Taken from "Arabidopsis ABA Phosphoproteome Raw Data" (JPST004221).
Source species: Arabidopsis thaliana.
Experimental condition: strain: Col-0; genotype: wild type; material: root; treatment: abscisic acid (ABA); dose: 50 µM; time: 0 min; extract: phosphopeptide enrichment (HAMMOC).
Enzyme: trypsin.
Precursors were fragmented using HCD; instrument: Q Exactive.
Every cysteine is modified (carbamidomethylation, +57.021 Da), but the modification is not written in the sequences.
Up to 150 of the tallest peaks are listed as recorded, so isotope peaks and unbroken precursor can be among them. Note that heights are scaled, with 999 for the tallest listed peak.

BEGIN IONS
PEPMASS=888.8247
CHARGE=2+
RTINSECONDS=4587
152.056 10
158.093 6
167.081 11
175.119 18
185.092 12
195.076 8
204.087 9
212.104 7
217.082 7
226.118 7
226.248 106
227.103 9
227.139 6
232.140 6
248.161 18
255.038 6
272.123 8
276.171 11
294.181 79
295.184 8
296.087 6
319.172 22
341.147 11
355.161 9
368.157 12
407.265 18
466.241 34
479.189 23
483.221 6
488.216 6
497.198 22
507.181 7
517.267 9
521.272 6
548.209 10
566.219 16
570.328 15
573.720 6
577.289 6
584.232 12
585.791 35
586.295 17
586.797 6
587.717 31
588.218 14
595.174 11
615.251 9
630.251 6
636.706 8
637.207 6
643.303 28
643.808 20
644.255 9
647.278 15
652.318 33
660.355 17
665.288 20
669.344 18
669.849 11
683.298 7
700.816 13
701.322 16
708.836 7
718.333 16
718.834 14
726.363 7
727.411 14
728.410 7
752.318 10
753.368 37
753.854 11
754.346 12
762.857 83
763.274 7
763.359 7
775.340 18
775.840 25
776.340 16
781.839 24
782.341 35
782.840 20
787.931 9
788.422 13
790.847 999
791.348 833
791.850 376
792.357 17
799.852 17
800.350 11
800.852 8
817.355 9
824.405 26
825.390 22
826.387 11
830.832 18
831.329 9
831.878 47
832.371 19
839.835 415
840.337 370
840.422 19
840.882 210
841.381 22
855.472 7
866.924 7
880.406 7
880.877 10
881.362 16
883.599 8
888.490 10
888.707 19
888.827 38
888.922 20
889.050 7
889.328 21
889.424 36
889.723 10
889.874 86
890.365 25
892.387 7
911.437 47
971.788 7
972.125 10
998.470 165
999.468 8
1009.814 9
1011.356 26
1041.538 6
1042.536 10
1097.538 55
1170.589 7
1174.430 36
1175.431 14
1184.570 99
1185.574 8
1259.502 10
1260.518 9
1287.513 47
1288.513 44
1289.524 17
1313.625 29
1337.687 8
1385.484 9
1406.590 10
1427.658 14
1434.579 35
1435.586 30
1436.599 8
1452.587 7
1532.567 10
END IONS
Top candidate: (+42.01)-S(+79.97)S(+79.97)DDEGREEYLFK
Posterior probability: 99%
Could also be: none close
Mods: acetylation on the N-terminus, phosphorylation on S1 and phosphorylation on S2
Chemical formula: C69H103N17O34P2
Order not shown by the fragments: S1-S2, G6-E9, F12-K13
Peak assignments: {"294.181": "y2 +FK", "407.265": "y3 +L", "570.328": "y4 +Y", "1041.538": "y8", "521.272": "y8++", "1170.589": "y9 +E", "585.791": "y9++", "643.303": "y10++ +D", "700.816": "y11++ +D", "276.171": "y2-H2O", "636.706": "b10-H3PO4++", "1385.484": "b11-H3PO4", "1532.567": "b12-H3PO4", "839.835": "prec-H3PO4++", "888.827": "prec++", "295.184": "y2 isotope", "586.295": "y9++ isotope", "586.797": "y9++ 2nd isotope", "637.207": "b10-H3PO4++ isotope", "643.808": "y10++ isotope", "701.322": "y11++ isotope", "840.337": "prec-H3PO4++ isotope", "889.328": "prec++ isotope"}